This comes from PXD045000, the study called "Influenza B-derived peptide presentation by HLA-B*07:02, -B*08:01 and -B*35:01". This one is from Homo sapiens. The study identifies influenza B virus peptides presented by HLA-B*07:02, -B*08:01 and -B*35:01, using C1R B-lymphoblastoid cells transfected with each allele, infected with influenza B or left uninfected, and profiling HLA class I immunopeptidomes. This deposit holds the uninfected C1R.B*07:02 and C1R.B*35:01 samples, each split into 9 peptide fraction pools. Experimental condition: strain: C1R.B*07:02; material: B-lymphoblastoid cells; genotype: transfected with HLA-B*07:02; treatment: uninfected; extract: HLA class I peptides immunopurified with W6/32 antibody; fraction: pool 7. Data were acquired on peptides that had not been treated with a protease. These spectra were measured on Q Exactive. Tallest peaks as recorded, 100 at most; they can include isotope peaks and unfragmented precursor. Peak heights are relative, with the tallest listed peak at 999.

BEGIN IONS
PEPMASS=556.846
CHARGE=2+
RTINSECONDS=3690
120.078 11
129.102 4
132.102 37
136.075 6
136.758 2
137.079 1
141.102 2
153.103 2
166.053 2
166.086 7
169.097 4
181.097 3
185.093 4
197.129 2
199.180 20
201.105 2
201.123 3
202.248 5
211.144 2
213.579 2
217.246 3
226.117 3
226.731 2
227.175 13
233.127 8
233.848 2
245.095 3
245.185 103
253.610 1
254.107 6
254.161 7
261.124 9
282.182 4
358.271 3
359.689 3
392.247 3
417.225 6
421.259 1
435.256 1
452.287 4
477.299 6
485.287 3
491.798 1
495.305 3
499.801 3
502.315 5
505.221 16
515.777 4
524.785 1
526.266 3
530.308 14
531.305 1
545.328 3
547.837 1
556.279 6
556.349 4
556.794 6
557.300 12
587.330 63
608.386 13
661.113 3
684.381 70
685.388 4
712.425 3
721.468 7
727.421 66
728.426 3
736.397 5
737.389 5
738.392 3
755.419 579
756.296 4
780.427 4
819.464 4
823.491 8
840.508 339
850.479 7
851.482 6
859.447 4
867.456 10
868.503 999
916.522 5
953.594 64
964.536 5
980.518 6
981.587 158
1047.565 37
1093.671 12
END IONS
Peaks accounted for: 132.102 (y(1)), 136.075 (immonium Y), 137.079 (immonium Y isotope), 141.102 (internal PA-CO), 169.097 (internal PA), 226.117 (internal GPA), 227.175 (y(2)-H2O), 233.127 (internal PY-CO), 245.185 (y(2)), 254.161 (b(2)), 261.124 (internal PY), 282.182 (internal PAL), 358.271 (y(3)), 417.225 (b(3)), 502.315 (a(4)), 530.308 (b(4)), 547.837 (prec-H2O++), 587.330 (b(5)), 684.381 (b(6)), 685.388 (b(6) isotope), 727.421 (a(7)), 728.426 (a(7) isotope), 755.419 (b(7)), 840.508 (a(8)), 868.503 (b(8)), 953.594 (a(9)), 981.587 (b(9))
Top hit: RPYLGPALLL
P(correct): 99%
Modified residues: none
Backbone bonds with an ion: 8 of 9
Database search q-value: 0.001
Source protein: Retinoic acid-induced protein 1 (RAI1, Q7Z5J4)
Protein positions: 1466-1475
Protein's organism: Homo sapiens
Residues whose order the peaks leave open: R1-P2